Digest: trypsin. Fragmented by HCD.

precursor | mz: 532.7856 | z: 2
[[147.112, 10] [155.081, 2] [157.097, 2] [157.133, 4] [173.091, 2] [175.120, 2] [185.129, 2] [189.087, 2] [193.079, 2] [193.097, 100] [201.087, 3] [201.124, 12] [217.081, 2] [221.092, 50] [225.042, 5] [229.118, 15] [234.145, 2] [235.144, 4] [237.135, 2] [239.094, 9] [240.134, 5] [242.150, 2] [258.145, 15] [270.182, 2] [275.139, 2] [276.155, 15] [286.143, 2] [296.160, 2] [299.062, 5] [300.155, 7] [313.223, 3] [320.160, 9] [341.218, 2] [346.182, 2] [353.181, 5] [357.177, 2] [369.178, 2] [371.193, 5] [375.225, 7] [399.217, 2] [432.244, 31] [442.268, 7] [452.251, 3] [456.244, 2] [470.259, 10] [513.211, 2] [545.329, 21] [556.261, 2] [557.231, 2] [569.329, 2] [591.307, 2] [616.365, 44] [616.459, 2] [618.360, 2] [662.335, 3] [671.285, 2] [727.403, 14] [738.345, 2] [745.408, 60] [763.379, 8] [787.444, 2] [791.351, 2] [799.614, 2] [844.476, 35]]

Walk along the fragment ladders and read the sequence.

The precursor at m/z 532.7856, charge 2+, has a neutral mass of 1063.557 Da.

y fragments, read from the C-terminus, starting with one water and one proton (19.018):
y1 147.112: +128.094 = K
y2 276.155: +129.043 = E
y3 375.225: +99.070 = V
y4 432.244: +57.019 = G
y5 545.329: +113.085 = L/I
y6 616.365: +71.036 = A
y7 745.408: +129.043 = E
y8 844.476: +99.068 = V
Beyond the last y ion, up to the whole peptide (MH+): 220.09 = maybe G + Y; order not shown

b series (read from the N-terminus; start 1.007, a proton):
b2 221.092: +220.085 = maybe G + Y; order not shown
b3 320.160: +99.068 = V

That gives <220.085>VEALGVEK; these steps do not settle the rest. I and L are not distinguished.

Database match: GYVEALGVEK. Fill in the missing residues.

Gap 220.085 -> GY (220.085)
The peptide's calculated mass is 1063.555 Da.

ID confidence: very high
Interpreted peaks:
147.112 y1
276.155 y2
375.225 y3
432.244 y4
545.329 y5
616.365 y6
745.408 y7
844.476 y8
221.092 b2
320.160 b3
258.145 y2-H2O
727.403 y7-H2O
193.097 a2
157.097 int GV
157.133 int AL-CO
173.091 int EA-CO
185.129 int AL
201.087 int EA
201.124 int VE-CO
229.118 int VE
242.150 int ALG
270.182 int LGV
300.155 int VEA
341.218 int ALGV
371.193 int EALG